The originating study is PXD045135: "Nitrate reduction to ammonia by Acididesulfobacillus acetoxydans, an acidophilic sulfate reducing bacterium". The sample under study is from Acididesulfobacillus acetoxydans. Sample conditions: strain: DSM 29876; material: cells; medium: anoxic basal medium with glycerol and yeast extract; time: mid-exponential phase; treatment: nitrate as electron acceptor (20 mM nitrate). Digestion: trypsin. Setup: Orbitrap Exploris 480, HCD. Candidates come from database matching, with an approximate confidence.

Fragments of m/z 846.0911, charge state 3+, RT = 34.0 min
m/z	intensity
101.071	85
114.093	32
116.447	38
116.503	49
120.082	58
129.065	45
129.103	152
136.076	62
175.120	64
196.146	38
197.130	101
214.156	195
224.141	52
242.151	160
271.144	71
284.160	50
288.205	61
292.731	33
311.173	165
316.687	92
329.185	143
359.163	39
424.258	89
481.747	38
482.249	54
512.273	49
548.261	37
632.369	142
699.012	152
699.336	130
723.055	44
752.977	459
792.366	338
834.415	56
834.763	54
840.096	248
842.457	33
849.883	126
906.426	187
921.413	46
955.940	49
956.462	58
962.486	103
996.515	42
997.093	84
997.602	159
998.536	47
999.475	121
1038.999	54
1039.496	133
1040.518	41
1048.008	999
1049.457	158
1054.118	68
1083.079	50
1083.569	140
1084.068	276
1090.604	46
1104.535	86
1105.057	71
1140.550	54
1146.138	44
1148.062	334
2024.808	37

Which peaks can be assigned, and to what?
y1 +R = 175.120; y5 = 632.369; y5++ = 316.687; y8 +QSD = 962.486; y8++ = 481.747; y14++ = 792.366; y15++ +D = 849.883; y16++ +L = 906.426; y18++ +SV = 999.475; y19++ +P = 1048.008; y21++ +SL = 1148.062; b2 +QL = 242.151; b3 +S = 329.185; b20++ = 1104.535; y19-H2O++ = 1038.999; y19-NH3++ = 1039.496; b2-H2O = 224.141; b3-H2O = 311.173; b4-H2O = 424.258; a1 = 101.071; a2 = 214.156; prec-H2O+++ = 840.096; PSV internal = 284.160; PSVLD internal = 512.273; immonium F = 120.082

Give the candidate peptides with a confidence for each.
QLSLPSVLDGTNFSDQSDFRPGR
Assignment confidence: secure

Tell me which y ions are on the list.
y1, y5, y8, y14, y15, y16, y18, y19 and y21.

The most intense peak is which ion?
The ion at m/z 1048.008 is y19++, corresponding to the last 19 residues (PSVLDGTNFSDQSDFRPGR), charge 2+.